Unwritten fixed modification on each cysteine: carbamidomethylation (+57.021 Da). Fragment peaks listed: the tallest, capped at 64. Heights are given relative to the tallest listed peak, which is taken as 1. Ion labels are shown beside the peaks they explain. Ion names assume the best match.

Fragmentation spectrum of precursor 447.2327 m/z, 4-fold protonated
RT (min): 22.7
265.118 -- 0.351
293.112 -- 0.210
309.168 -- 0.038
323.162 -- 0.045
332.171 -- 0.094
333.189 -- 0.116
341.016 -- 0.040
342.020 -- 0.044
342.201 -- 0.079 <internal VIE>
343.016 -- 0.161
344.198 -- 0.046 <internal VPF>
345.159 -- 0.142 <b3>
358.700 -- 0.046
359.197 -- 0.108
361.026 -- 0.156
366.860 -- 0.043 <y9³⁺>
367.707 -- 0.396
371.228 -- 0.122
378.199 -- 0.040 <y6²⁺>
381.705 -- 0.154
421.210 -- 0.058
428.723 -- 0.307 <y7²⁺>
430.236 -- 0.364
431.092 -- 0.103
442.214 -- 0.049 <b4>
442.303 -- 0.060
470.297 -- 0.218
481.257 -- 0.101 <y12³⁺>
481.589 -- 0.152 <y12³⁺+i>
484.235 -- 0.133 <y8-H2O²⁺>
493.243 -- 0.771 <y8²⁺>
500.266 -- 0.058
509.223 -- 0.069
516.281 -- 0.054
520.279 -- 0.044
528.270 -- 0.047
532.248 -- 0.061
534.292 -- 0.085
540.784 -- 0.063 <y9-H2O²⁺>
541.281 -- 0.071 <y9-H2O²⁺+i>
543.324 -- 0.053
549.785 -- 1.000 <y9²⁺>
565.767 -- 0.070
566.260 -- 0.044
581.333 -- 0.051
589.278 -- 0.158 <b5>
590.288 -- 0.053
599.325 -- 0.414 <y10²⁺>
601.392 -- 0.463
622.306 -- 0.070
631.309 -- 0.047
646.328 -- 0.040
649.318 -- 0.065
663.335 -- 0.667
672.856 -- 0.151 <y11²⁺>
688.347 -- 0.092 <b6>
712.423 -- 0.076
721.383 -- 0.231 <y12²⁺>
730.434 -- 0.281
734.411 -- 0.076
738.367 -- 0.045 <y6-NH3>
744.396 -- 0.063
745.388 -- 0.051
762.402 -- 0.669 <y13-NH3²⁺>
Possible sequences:
#1 MNVPFVIETTHRGER (confident, 99%)
Molecular formula: C77H124N24O23S | Calculated mass: 1784.8992 Da | Backbone bonds with an ion: 7 of 14 | Protein match: ATP-dependent Clp protease proteolytic subunit 2 (clpP2, O30612) | Residues: 1-15 | Taxon: Myxococcus xanthus | Order not shown by the fragments: M1-V3, T10-R15

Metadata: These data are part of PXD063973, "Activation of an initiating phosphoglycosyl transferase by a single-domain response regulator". Taxon: Myxococcus xanthus DK 1622. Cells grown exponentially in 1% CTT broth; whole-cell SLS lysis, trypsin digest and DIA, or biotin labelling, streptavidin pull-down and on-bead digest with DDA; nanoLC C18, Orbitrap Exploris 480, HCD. Conditions of this sample: strain: DK1622 background; material: cells. The protein sample was treated with trypsin for digestion. Spectra from Orbitrap Exploris 480, fragmentation method HCD.